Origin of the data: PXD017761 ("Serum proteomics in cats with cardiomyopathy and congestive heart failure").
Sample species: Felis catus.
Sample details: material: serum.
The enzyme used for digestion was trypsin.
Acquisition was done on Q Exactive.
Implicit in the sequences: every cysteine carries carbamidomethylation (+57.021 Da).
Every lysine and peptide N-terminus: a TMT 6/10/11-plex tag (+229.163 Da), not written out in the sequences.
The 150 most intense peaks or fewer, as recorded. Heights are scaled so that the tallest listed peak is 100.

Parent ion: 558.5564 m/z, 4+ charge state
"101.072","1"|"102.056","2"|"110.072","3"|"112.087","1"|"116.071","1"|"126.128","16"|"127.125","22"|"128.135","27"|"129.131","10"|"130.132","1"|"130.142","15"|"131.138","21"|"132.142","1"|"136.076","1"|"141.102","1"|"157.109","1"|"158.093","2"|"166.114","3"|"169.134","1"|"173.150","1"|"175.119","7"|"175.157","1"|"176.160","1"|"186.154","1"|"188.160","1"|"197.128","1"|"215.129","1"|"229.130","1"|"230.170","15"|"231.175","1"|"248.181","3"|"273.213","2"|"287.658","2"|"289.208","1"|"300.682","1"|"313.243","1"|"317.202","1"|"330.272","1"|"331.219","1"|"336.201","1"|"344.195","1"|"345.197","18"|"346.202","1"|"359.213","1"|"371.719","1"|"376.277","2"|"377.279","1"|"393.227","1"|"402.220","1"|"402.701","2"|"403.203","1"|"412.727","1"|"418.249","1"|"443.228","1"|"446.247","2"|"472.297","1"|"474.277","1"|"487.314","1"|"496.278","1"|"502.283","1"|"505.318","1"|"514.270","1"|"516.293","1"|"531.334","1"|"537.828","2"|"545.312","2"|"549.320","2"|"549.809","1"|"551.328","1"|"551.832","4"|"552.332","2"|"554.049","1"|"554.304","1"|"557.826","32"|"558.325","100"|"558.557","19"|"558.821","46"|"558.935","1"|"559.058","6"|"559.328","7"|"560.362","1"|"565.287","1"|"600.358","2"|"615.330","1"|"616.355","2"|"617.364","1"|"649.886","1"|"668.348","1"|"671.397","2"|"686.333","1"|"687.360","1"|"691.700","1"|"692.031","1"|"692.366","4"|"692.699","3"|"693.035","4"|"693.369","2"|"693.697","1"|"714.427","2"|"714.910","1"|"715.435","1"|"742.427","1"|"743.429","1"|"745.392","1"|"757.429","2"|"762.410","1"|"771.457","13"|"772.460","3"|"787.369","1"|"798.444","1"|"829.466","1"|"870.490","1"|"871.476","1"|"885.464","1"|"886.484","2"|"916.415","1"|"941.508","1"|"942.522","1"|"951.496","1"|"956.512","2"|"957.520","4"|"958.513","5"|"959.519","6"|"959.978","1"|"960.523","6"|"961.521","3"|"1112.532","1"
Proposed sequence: SEVAEKPVETENERR, 99%
Modified residues: only the fixed ones
Calculated monoisotopic mass: 2230.1959 Da
Precursor error: +0.3 ppm
Bonds covered: 13 of 14
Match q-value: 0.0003
From protein: Inter-alpha-trypsin inhibitor heavy chain 4 (ITIH4, A0ABI7XZM6)
Position in protein: 656-670
Protein's organism: Felis catus
Neutral mass: 2230.196 Da
Stretches of unproven order: T10-E11
Annotated peaks: [(102.06, "imm. E"), (112.09, "imm. R-NH3"), (126.13, "tag reporter"), (127.13, "tag reporter"), (128.14, "tag reporter"), (129.13, "tag reporter"), (130.13, "tag reporter"), (130.14, "tag reporter"), (131.14, "tag reporter"), (132.14, "tag reporter M+1"), (157.11, "y1-H2O"), (158.09, "y1-NH3"), (166.11, "y2 2+"), (175.12, "y1"), (230.17, "whole tag"), (231.18, "whole tag M+1"), (287.66, "y4 2+"), (289.21, "a1"), (317.20, "b1"), (331.22, "y2"), (402.70, "y6 2+"), (403.20, "y6 2+ M+1"), (418.25, "a2"), (443.23, "y3-NH3"), (446.25, "b2"), (496.28, "y10 3+"), (545.31, "b3"), (551.83, "b6 2+"), (552.33, "b6 2+ M+1"), (554.05, "p-H2O 4+"), (554.30, "p-NH3 4+"), (558.56, "p 4+"), (565.29, "y9 2+"), (600.36, "b7 2+"), (616.36, "b4"), (617.36, "b4 M+1"), (649.89, "b8 2+"), (686.33, "y5-NH3"), (745.39, "b5"), (787.37, "y6-NH3"), (829.47, "b11 2+"), (886.48, "b12 2+"), (916.42, "y7-NH3"), (1112.53, "y9-NH3")]